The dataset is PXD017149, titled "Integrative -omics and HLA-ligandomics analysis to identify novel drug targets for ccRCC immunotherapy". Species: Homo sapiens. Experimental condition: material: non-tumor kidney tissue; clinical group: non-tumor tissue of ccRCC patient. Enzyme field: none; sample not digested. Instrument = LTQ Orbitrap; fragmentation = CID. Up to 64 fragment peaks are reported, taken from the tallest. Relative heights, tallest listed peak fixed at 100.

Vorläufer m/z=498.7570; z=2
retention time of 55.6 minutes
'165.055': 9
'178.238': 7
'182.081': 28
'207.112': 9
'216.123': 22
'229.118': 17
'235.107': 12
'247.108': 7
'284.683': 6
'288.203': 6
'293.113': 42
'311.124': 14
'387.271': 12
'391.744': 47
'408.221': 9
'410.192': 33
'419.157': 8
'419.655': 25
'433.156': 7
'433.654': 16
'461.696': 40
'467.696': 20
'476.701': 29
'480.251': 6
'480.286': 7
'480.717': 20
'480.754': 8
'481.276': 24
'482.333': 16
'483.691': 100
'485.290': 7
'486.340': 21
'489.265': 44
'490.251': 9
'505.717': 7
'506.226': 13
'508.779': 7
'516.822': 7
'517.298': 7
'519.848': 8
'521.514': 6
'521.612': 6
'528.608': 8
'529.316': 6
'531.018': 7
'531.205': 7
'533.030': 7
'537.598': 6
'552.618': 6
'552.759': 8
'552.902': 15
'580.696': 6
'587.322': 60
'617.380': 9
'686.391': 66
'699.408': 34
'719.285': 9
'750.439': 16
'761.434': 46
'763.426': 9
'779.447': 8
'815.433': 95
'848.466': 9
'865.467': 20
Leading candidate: MDKLVVEY
Confidence: very strong
Mods: none
Molecular formula: C45H73N9O14S
Mass error: -0.3 ppm
Intensity explained: 32%
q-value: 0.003
Protein's organism: Homo sapiens
Measured neutral mass: 995.499 Da
What each peak is:
- 182.08: y1
- 311.12: y2
- 410.19: y3
- 750.44: y6
- 865.47: y7
- 587.32: b5
- 686.39: b6
- 815.43: b7
- 408.22: b7 2+
- 293.11: y2-H2O